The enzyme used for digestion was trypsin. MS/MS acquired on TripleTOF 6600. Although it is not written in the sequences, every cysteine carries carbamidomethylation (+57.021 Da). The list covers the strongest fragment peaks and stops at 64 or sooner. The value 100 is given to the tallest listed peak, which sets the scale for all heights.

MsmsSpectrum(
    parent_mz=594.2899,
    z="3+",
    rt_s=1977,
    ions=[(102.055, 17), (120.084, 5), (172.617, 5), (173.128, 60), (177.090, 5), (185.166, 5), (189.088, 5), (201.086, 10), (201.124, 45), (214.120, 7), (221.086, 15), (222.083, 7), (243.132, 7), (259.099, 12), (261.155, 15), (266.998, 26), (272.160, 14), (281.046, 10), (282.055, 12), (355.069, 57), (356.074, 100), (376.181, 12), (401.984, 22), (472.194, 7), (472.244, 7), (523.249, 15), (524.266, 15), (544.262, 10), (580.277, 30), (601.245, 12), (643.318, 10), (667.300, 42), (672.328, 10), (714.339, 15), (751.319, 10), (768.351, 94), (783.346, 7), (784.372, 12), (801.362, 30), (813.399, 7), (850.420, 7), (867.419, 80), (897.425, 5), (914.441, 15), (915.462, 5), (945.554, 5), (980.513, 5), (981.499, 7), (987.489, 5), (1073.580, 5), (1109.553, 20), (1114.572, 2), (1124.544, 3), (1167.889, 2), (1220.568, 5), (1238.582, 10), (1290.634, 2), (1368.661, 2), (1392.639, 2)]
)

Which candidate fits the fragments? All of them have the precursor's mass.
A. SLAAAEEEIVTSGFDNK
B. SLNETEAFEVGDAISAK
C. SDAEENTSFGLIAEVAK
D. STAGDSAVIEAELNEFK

The answer is A. Matched ions (b and y): 16 for A, 1 for B, 0 for C and 2 for D.

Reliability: 99%
Ion assignments:
- imm. E, 102.055
- a2, 173.128
- int. TS, 189.088
- int. AE, 201.086
- b2, 201.124
- int. AAA, 214.120
- int. EI, 243.132
- y2, 261.155
- b3, 272.160
- y3, 376.181
- y4, 523.249
- y5, 580.277
- y6, 667.300
- b7, 672.328
- y7-NH3, 751.319
- y7, 768.351
- b8-H2O, 783.346
- b8, 801.362
- y8, 867.419
- b9, 914.441
- y9, 980.513
- y10, 1109.553
- b11, 1114.572
- y11-H2O, 1220.568
- y11, 1238.582